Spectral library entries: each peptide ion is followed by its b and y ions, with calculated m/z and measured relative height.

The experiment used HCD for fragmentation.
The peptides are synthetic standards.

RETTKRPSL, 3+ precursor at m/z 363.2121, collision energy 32
```
132.10 <40.99> y1
219.13 <18.01> y2
286.15 <79.98> b2
316.19 <29.00> y3
351.22 <15.00> y6^2+
386.72 <21.00> b6^2+
387.20 <50.98> b3
435.25 <15.00> b7^2+
472.29 <83.98> y4
478.77 <31.01> b8^2+
600.38 <100.00> y5
616.34 <11.00> b5
701.43 <23.00> y6
```

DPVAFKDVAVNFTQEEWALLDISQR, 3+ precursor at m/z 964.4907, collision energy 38
```
175.12 <70.02> y1
213.09 <25.00> b2
303.18 <15.00> y2
312.16 <39.99> b3
383.19 <39.99> b4
390.21 <50.00> y3
503.29 <100.00> y4
530.26 <15.00> b5
618.32 <60.01> y5
658.36 <10.00> b6
731.40 <70.02> y6
773.38 <15.00> b7
844.49 <60.01> y7
872.45 <10.00> b8
915.53 <75.00> y8
943.49 <25.00> b9
1042.56 <20.00> b10
1101.61 <50.00> y9
1156.60 <10.00> b11
1181.61 <5.00> y20^2+
1230.65 <25.00> y10
1359.69 <20.00> y11
1487.75 <5.00> y12
```

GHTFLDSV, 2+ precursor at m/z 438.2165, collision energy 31
```
118.09 <100.00> y1
195.09 <87.01> b2
205.12 <66.99> y2
296.14 <60.01> b3
443.20 <49.00> b4
556.29 <32.01> b5
671.31 <33.01> b6
```

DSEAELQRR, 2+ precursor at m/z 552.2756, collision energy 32
```
175.12 <13.00> y1
203.07 <5.00> b2
286.68 <12.00> y4^2+
332.11 <8.00> b3
351.21 <1.00> y5^2+
386.72 <26.00> y6^2+
403.15 <5.00> b4
451.25 <3.00> y7^2+
494.76 <100.00> y8^2+
532.19 <3.00> b5
572.36 <2.00> y4
645.27 <1.00> b6
701.41 <2.00> y5
772.44 <1.00> y6
929.43 <7.00> b8
```

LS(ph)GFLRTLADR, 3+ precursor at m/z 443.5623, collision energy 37
```
175.12 <100.00> y1
290.15 <5.00> y2
361.18 <17.00> y3
366.21 <6.00> y6^2+
422.75 <20.00> y7^2+
474.27 <12.00> y4
496.29 <11.00> y8^2+
524.80 <35.01> y9^2+
575.31 <38.99> y5
```

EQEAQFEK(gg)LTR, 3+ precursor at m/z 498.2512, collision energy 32
```
175.12 <30.00> y1
258.11 <11.00> b2
276.17 <70.02> y2
316.20 <18.01> y4^2+
380.72 <7.00> y5^2+
387.15 <3.00> b3
389.25 <100.00> y3
454.25 <37.99> y6^2+
518.28 <6.00> y7^2+
553.80 <9.00> y8^2+
586.25 <5.00> b5
618.32 <3.00> y9^2+
631.39 <83.01> y4
760.43 <71.00> y5
907.50 <93.99> y6
1035.56 <9.00> y7
1106.60 <3.00> y8
```

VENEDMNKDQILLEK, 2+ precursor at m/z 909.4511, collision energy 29
```
147.11 <68.02> y1
229.12 <54.00> b2
276.16 <85.99> y2
343.16 <28.00> b3
389.24 <100.00> y3
472.20 <16.00> b4
502.32 <79.00> y4
587.23 <24.00> b5
602.25 <21.00> b10^2+
615.41 <15.00> y5
658.79 <18.99> b11^2+
673.85 <17.00> y11^2+
738.37 <13.00> y12^2+
743.47 <23.00> y6
795.40 <68.02> y13^2+
832.31 <14.00> b7
858.49 <26.00> y7
859.92 <33.01> y14^2+
960.41 <14.00> b8
986.59 <16.00> y8
1075.44 <13.00> b9
1100.63 <33.01> y9
1203.49 <34.01> b10
1231.67 <15.00> y10
1346.70 <26.00> y11
1475.74 <17.00> y12
1542.75 <16.00> b13
1589.78 <14.00> y13
```

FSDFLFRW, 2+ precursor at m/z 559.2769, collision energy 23
```
205.10 <16.00> y1
235.11 <50.98> b2
350.13 <28.00> b3
361.20 <18.01> y2
442.23 <2.00> y6^2+
457.23 <7.00> b7^2+
485.74 <2.00> y7^2+
497.20 <15.00> b4
508.27 <60.99> y3
610.29 <18.99> b5
621.35 <52.00> y4
757.36 <6.00> b6
768.42 <37.01> y5
883.45 <100.00> y6
913.46 <27.00> b7
970.48 <45.00> y7
```